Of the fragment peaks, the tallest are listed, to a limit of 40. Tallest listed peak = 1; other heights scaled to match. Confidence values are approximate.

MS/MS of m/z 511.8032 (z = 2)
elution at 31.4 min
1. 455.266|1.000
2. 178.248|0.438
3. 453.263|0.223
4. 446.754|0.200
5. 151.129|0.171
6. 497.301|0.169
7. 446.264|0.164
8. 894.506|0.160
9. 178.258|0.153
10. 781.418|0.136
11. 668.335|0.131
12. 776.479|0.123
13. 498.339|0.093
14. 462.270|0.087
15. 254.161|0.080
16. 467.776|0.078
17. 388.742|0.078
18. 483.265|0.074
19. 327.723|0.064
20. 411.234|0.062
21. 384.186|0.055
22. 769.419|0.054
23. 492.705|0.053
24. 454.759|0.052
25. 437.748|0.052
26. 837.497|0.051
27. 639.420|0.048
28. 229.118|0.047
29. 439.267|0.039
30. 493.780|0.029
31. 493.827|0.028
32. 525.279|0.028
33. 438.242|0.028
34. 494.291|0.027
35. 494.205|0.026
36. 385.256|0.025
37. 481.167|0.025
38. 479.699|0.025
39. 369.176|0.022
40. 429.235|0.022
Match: KLIGQVHEV
Posterior probability: 99%
Mods: none
Formula: C46H79N13O13
Calculated mass: 1021.5920 Da
Precursor error: -0.2 ppm
Matched intensity: 23%
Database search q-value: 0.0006
Order not shown by the fragments: G4-V6
Fragment matches: 453.26 [b8²⁺], 894.51 [y8], 781.42 [y7], 668.34 [y6], 776.48 [b7], 388.74 [b7²⁺], 384.19 [y3], 639.42 [b6], 229.12 [y2-H2O]

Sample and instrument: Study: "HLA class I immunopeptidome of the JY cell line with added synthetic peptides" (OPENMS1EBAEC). Source species: Homo sapiens. The sample: strain: JY cell line. The peptides went into the measurement without being digested by a protease. The data were collected using CID fragmentation.